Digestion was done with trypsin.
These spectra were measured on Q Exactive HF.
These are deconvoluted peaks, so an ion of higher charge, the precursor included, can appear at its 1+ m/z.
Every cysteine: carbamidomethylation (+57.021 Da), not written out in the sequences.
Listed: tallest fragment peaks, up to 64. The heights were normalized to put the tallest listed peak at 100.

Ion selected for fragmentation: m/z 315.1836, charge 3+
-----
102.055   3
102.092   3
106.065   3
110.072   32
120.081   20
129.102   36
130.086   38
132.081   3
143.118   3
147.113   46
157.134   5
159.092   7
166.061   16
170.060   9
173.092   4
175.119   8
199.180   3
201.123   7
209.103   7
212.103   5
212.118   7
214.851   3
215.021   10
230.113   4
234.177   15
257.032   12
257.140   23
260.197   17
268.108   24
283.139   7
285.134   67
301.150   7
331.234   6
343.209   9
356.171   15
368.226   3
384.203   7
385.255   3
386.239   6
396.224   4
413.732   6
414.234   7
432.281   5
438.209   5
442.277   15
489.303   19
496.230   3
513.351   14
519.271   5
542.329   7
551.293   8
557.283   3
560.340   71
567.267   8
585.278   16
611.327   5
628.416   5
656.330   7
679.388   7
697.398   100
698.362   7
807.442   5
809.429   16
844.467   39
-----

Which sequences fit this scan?
VFHAGTALK (99%)

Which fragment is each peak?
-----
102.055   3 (none)
102.092   3 (none)
106.065   3 (none)
110.072   32 (imm. H)
120.081   20 (imm. F)
129.102   36 (y1-H2O)
130.086   38 (y1-NH3)
132.081   3 (none)
143.118   3 (none)
147.113   46 (y1)
157.134   5 (none)
159.092   7 (none)
166.061   16 (none)
170.060   9 (none)
173.092   4 (internal TA)
175.119   8 (none)
199.180   3 (none)
201.123   7 (none)
209.103   7 (internal HA)
212.103   5 (internal AGT-H2O)
212.118   7 (none)
214.851   3 (none)
215.021   10 (none)
230.113   4 (internal AGT)
234.177   15 (none)
257.032   12 (none)
257.140   23 (internal FH-CO)
260.197   17 (y2)
268.108   24 (none)
283.139   7 (none)
285.134   67 (internal FH)
301.150   7 (internal AGTA)
331.234   6 (y3)
343.209   9 (none)
356.171   15 (internal FHA)
368.226   3 (none)
384.203   7 (b3)
385.255   3 (none)
386.239   6 (none)
396.224   4 (none)
413.732   6 (y8-H2O^2)
414.234   7 (none)
432.281   5 (y4)
438.209   5 (none)
442.277   15 (none)
489.303   19 (y5)
496.230   3 (none)
513.351   14 (none)
519.271   5 (none)
542.329   7 (y6-H2O)
551.293   8 (none)
557.283   3 (none)
560.340   71 (y6)
567.267   8 (none)
585.278   16 (none)
611.327   5 (none)
628.416   5 (none)
656.330   7 (none)
679.388   7 (y7-H2O)
697.398   100 (y7)
698.362   7 (none)
807.442   5 (none)
809.429   16 (none)
844.467   39 (y8)
-----

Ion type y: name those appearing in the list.
y1, y2, y3, y4, y5, y6, y7 and y8.